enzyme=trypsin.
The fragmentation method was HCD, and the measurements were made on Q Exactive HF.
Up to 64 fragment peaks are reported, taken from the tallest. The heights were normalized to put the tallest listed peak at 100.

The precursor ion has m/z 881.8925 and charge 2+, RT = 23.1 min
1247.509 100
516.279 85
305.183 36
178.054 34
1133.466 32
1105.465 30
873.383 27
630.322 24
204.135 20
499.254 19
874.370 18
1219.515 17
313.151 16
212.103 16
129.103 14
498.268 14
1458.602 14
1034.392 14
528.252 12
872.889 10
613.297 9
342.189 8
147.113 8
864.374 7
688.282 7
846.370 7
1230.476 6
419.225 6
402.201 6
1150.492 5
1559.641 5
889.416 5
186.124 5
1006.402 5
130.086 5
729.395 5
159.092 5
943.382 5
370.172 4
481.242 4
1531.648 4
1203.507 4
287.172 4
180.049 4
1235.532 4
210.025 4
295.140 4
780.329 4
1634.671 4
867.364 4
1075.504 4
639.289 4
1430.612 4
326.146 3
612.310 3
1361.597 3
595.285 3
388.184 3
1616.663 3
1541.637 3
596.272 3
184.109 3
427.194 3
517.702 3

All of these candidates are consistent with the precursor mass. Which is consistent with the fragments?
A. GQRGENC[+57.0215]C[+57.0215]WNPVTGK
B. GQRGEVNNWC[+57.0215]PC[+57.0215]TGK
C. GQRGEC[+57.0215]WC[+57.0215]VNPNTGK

Option C, GQRGEC[+57.0215]WC[+57.0215]VNPNTGK.

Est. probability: 0.99
Fragment assignments: 1247.509 b10, 516.279 y5, 305.183 y3, 1133.466 b9, 1105.465 a9, 873.383 precursor-NH3^2+, 630.322 y6, 204.135 y2, 499.254 y5-NH3, 874.370 b7, 1219.515 a10, 313.151 internal-PNT, 212.103 internal-NP, 129.103 y1-H2O, 498.268 y5-H2O, 1458.602 b12, 1034.392 b8, 528.252 b5, 872.889 precursor-H2O^2+, 613.297 y6-NH3, 342.189 b3, 147.113 y1, 688.282 b6, 846.370 a7, 1230.476 b10-NH3, 419.225 y4, 402.201 y4-NH3, 1559.641 b13, 889.416 y8, 186.124 y2-H2O, 1006.402 a8, 130.086 y1-NH3, 729.395 y7, 159.092 immonium W, 370.172 internal-PNTG, 1531.648 a13, 287.172 y3-H2O, 1235.532 y10, 295.140 internal-PNT-H2O, 780.329 b13^2+, 1075.504 y9, 1430.612 a12, 326.146 internal-NPN, 612.310 y6-H2O, 1616.663 b14, 1541.637 b13-H2O, 184.109 internal-NP-CO, 427.194 internal-NPNT, 517.702 b8^2+